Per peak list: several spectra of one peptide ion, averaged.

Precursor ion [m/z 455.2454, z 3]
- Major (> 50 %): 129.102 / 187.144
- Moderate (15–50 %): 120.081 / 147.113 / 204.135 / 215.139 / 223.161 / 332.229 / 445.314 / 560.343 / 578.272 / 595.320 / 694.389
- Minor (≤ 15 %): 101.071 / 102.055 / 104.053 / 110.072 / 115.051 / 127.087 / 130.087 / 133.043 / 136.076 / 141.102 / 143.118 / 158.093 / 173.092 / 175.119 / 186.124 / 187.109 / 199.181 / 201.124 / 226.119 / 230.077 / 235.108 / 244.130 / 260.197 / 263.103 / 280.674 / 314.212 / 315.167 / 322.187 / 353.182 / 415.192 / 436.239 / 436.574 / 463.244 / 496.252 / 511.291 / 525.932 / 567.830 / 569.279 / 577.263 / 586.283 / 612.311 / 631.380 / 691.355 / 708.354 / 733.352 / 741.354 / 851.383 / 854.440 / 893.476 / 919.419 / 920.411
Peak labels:
115.051  b2
120.081  imm. F
129.102  y1-H2O
130.087  y1-NH3
147.113  y1
186.124  y2-H2O
187.109  y2-NH3
204.135  y2
223.161  y4 2+
230.077  b3
280.674  y5 2+
332.229  y3
436.239  y12 3+
436.574  y12 3+ iso1
445.314  y4
511.291  y9 2+
560.343  y5
567.830  y10 2+
586.283  b6
631.380  y6
733.352  b7
893.476  y8
919.419  b9
920.411  b9 iso1
Potential peptides:
1. GGDIKDFADLKGK (confident)
Chemical formula: C60H98N16O20; Monoisotopic mass: 1362.7143 Da; Explained intensity: 47%; Cleavages seen: 12 of 12; Order not shown by the fragments: none

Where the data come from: The sample was taken from Escherichia coli. The technique used to fragment the peptides was HCD.